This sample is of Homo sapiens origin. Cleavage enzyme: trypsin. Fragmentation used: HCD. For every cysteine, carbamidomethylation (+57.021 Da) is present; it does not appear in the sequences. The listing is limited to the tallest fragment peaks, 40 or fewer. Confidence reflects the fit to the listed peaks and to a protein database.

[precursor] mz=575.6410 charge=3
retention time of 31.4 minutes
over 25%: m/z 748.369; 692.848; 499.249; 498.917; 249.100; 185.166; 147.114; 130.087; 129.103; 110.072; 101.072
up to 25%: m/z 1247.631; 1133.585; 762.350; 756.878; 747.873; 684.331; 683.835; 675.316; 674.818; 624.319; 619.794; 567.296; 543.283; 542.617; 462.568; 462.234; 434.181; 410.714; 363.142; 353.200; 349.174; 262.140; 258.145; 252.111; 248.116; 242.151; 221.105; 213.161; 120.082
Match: VIQHNALEDRSISDK
How sure: 99%
Modifications: none | Chemical formula: C72H121N23O26 | Calculated monoisotopic mass: 1723.8853 Da | Error: +9.2 ppm | Explained intensity: 73% | Bond coverage: 10 of 14 | Protein match: Dynamin-like GTPase OPA1, mitochondrial (OPA1, O60313) | Observed mass: 1723.901 Da | Residues the ladder does not order: A6-E8, R10-I12
Annotated peaks:
mz,ion
147.114,y1
262.140,y2
349.174,y3
353.200,y6^2
410.714,y7^2
1133.585,y10
567.296,y10^2
1247.631,y11
624.319,y11^2
692.848,y12^2
462.234,y12^3
756.878,y13^2
542.617,y14^3
213.161,b2
129.103,y1-H2O
130.087,y1-NH3
684.331,y12-NH3^2
747.873,y13-H2O^2
748.369,y13-NH3^2
185.166,a2
242.151,IQ internal
252.111,HN internal
101.072,Q immonium
110.072,H immonium
462.568,y12^3 iso1